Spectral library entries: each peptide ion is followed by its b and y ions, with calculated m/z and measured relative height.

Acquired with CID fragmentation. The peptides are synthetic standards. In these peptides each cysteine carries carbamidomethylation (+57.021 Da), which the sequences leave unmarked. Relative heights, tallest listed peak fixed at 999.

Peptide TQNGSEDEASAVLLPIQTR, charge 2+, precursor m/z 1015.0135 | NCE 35
344.156 1 b3
401.178 1 b4
404.225 15 y3
488.210 3 b5
517.309 6 y4
549.338 2 y10++
614.362 999 y5
617.253 4 b6
649.377 2 y12++
727.446 307 y6
732.279 18 b7
771.412 8 y14++
840.530 238 y7
843.439 15 y16++
861.322 14 b8
900.460 21 y17++
932.359 21 b9
939.599 111 y8
964.490 3 y18++
1010.636 7 y9
1019.391 2 b10
1090.428 33 b11
1097.668 72 y10
1168.705 41 y11
1189.497 100 b12
1297.747 22 y12
1302.581 123 b13
1412.774 18 y13
1415.665 374 b14
1512.718 2 b15
1541.817 9 y14
1625.802 14 b16
1628.849 4 y15
1685.870 7 y16
1753.860 6 b17
1799.913 4 y17
1854.908 5 b18

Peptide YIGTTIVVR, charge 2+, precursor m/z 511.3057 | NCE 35
175.119 11 y1
274.187 22 y2
277.155 260 b2
294.197 1 y5++
334.176 21 b3
344.721 1 y6++
373.232 36 y7++
373.256 36 y3
429.774 9 y8++
435.224 42 b4
486.340 57 y4
536.271 18 b5
587.388 77 y5
649.356 20 b6
688.435 31 y6
745.457 999 y7
748.424 13 b7
847.492 15 b8
858.541 14 y8

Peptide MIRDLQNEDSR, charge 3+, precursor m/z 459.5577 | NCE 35
131.579 1 y2++
175.119 16 y1
189.093 1 y3++
201.120 26 b3++
245.132 162 b2
253.614 8 y4++
258.634 26 b4++
262.151 537 y2
310.635 161 y5++
315.176 84 b5++
374.665 69 y6++
377.178 511 y3
379.205 573 b6++
401.233 46 b3
431.207 62 y7++
436.226 215 b7++
500.748 223 b8++
506.221 361 y4
516.260 85 b4
558.261 517 b9++
566.771 706 y9++
601.777 13 b10++
620.263 999 y5
623.313 478 y10++
629.344 171 b5
748.322 23 y6
757.403 239 b6
861.406 2 y7
871.445 47 b7
976.433 2 y8
1000.488 1 b8

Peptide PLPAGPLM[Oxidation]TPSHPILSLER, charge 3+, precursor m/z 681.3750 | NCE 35
209.126 4 y3++
211.144 175 b2
308.197 21 b3
309.184 3 y5++
379.234 79 b4
414.253 103 y7++
417.246 10 y3
436.255 174 b5
504.278 48 y4
526.298 6 y9++
533.308 6 b6
574.825 43 y10++
608.313 113 b12++
617.362 59 y5
625.349 83 y11++
646.392 36 b7
656.840 23 b13++
698.866 28 y12++
713.382 16 b14++
730.446 15 y6
769.924 12 b15++
793.428 30 b8
803.935 842 y14++
813.440 1 b16++
827.499 116 y7
832.445 999 y15++
867.964 307 y16++
869.982 13 b17++
894.475 33 b9
934.503 26 b18++
964.557 6 y8
973.032 67 y18++
991.528 2 b10
1051.589 5 y9
1078.560 2 b11
1148.642 32 y10
1215.619 27 b12

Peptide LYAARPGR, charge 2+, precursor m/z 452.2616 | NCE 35
175.119 289 y1
232.140 47 y2
243.151 78 y4++
277.155 338 b2
278.669 146 y5++
288.169 34 b5++
314.188 351 y6++
329.193 616 y3
348.192 115 b3
365.206 53 b7++
395.720 999 y7++
419.229 338 b4
485.294 141 y4
556.331 262 y5
575.330 362 b5
627.369 454 y6
672.383 93 b6
729.404 304 b7
790.432 148 y7

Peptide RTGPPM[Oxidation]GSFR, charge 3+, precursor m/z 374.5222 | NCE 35
158.092 5 b3++
175.119 33 y1
205.113 4 y3++
206.619 177 b4++
233.624 21 y4++
255.145 537 b5++
258.156 98 b2
307.142 6 y5++
315.178 387 b3
322.187 53 y2
328.663 799 b6++
355.668 103 y6++
357.174 92 b7++
400.690 30 b8++
404.195 69 y7++
409.219 68 y3
412.230 207 b4
432.705 92 y8++
466.241 999 y4
474.224 12 b9++
483.229 5 y9++
509.283 2 b5
613.276 172 y5
656.318 20 b6
710.329 115 y6
713.340 2 b7
800.372 1 b8

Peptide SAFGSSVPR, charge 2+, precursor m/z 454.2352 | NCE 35
159.076 72 b2
175.119 19 y1
272.172 227 y2
273.156 22 y5++
306.145 144 b3
363.166 83 b4
371.240 100 y3
375.201 999 y7++
410.719 20 y8++
450.198 1 b5
458.272 13 y4
537.230 45 b6
545.304 173 y5
602.326 439 y6
636.299 77 b7
733.352 15 b8
749.394 336 y7
820.431 3 y8

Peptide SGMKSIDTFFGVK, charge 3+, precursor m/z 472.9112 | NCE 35
145.061 69 b2
147.113 80 y1
152.105 8 y3++
225.639 56 y4++
246.118 73 b5++
246.181 73 y2
276.101 36 b3
299.173 123 y5++
302.660 34 b6++
303.203 318 y3
349.697 481 y6++
360.173 571 b7++
404.196 43 b4
407.211 173 y7++
410.697 444 b8++
450.271 999 y4
463.753 559 y8++
484.231 66 b9++
491.228 75 b5
507.269 11 y9++
557.766 87 b10++
571.316 201 y10++
586.276 337 b11++
597.340 476 y5
604.312 298 b6
635.810 121 b12++
636.836 604 y11++
665.347 183 y12++
698.387 419 y6
719.339 334 b7
813.414 191 y7
820.387 208 b8
926.498 4 y8
967.455 53 b9
1013.530 13 y9
1171.545 8 b11

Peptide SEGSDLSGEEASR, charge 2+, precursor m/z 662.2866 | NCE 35
217.082 83 b2
262.151 56 y2
274.103 32 b3
324.651 1 y6++
333.188 82 y3
361.135 27 b4
368.167 2 y7++
462.231 171 y4
476.162 128 b5
482.223 7 y9++
554.249 244 y11++
589.246 190 b6
591.273 81 y5
618.771 28 y12++
648.295 576 y6
676.278 65 b7
733.300 16 b8
735.327 999 y7
848.411 316 y8
862.342 57 b9
963.438 207 y9
991.385 44 b10
1050.470 78 y10
1062.422 44 b11
1107.491 345 y11
1149.454 19 b12

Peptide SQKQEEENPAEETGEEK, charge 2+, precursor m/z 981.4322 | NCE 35
276.155 8 y2
344.193 38 b3
405.198 16 y3
462.219 156 y4
472.251 168 b4
487.215 5 b8++
552.246 9 y10++
563.267 331 y5
571.260 6 b10++
601.294 103 b5
681.289 17 y12++
692.310 351 y6
700.302 6 b12++
730.337 193 b6
745.810 4 y13++
779.337 15 b14++
809.839 25 y14++
821.352 232 y7
859.379 169 b7
873.887 999 y15++
892.389 104 y8
908.379 72 b16++
973.422 183 b8
989.442 576 y9
1070.475 21 b9
1103.485 639 y10
1141.512 135 b10
1232.528 427 y11
1270.555 263 b11
1361.570 437 y12
1399.597 266 b12
1490.613 390 y13
1500.645 114 b13
1557.666 33 b14
1618.672 253 y14
1686.709 156 b15
1746.766 58 y15
1815.751 50 b16

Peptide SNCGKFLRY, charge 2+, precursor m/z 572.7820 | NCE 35
182.081 19 y1
202.082 92 b2
274.118 2 b5++
338.182 243 y2
347.652 3 b6++
362.113 129 b3
392.229 21 y6++
404.195 2 b7++
419.134 75 b4
451.266 307 y3
472.245 999 y7++
482.245 786 b8++
529.266 245 y8++
547.229 77 b5
598.335 997 y4
694.298 82 b6
726.430 139 y5
783.451 566 y6
807.382 102 b7
943.482 234 y7
963.483 8 b8

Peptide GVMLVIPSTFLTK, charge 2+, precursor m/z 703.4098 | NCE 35
248.160 11 y2
288.138 61 b3
361.245 8 y3
397.226 1 y7++
401.222 150 b4
500.290 421 b5
503.303 1 y9++
508.313 23 y4
559.845 24 y10++
609.361 8 y5
613.374 714 b6
625.365 82 y11++
696.393 11 y6
793.445 999 y7
797.459 4 b8
898.507 15 b9
906.529 744 y8
1005.598 314 y9
1045.575 16 b10
1118.682 72 y10
1158.659 23 b11
1249.722 6 y11
1259.707 32 b12

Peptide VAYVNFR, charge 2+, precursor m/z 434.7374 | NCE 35
171.113 237 b2
175.119 21 y1
268.153 1 y4++
322.187 23 y2
334.176 125 b3
349.685 346 y5++
385.203 14 y6++
535.299 206 y4
547.287 9 b5
694.356 5 b6
698.362 999 y5
769.399 93 y6

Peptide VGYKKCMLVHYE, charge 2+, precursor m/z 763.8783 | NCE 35
311.124 91 y2
320.160 23 b3
396.191 5 y6++
434.214 4 b7++
448.183 397 y3
448.255 397 b4
476.207 9 y7++
540.254 17 y8++
540.291 17 b9++
547.251 99 y4
576.350 63 b5
604.302 119 y9++
608.820 980 b10++
660.335 80 y5
685.833 152 y10++
690.352 999 b11++
714.344 148 y11++
736.381 59 b6
791.376 66 y6
867.422 71 b7
951.406 215 y7
980.506 190 b8
1079.501 865 y8
1079.574 865 b9
1207.596 30 y9
1216.633 112 b10
1370.660 5 y10
1379.696 4 b11
1427.681 2 y11